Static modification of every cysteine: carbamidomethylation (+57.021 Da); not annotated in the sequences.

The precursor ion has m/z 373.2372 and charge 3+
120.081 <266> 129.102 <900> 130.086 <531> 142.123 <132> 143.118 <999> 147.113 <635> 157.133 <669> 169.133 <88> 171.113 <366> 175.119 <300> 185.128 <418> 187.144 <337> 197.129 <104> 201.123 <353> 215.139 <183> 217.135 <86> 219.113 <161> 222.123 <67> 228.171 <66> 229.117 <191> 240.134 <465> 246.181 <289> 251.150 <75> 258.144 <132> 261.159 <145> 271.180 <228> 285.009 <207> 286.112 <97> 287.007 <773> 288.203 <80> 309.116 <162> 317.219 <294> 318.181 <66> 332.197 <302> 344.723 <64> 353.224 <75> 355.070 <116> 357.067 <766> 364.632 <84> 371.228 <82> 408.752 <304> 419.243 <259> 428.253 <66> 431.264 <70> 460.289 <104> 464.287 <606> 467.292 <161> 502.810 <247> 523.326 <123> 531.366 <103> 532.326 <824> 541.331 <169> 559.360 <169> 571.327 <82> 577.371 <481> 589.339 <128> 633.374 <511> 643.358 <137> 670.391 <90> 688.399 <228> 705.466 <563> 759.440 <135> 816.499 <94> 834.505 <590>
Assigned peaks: {"Imm-F": 120.081, "y1-H2O": 129.102, "y1-NH3": 130.086, "y1": 147.113, "a2": 157.133, "b2": 185.128, "y2-H2O": 228.171, "y2": 246.181, "y3": 317.219, "int FAV": 318.181, "int IFA": 332.197, "y6-NH3++": 344.723, "int EKI-H2O": 353.224, "int EKI": 371.228, "y7-H2O++": 408.752, "b8-NH3++": 428.253, "int IFAV": 431.264, "int KIFA": 460.289, "y4": 464.287, "y8++": 467.292, "y9++": 502.810, "b5-H2O": 523.326, "b5": 541.331, "prec++": 559.360, "y5": 577.371, "y6": 705.466, "y7-H2O": 816.499, "y7": 834.505}
Potential peptides:
  IAVEKIFAVK: 99%
Elemental formula: C54H92N12O13
Precursor mass error: -0.8 ppm
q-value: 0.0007
Organism: Mycobacterium tuberculosis
Measured neutral mass: 1116.690 Da
Order taken from the database: none

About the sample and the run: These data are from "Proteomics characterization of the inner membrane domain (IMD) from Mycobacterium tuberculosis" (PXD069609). The sample analysed here came from Mycobacterium tuberculosis TBR27. Sample conditions: material: inner membrane domain fraction; medium: Middlebrook 7H9 with OADC. Digestion: trypsin. Instrument for these spectra: Q Exactive.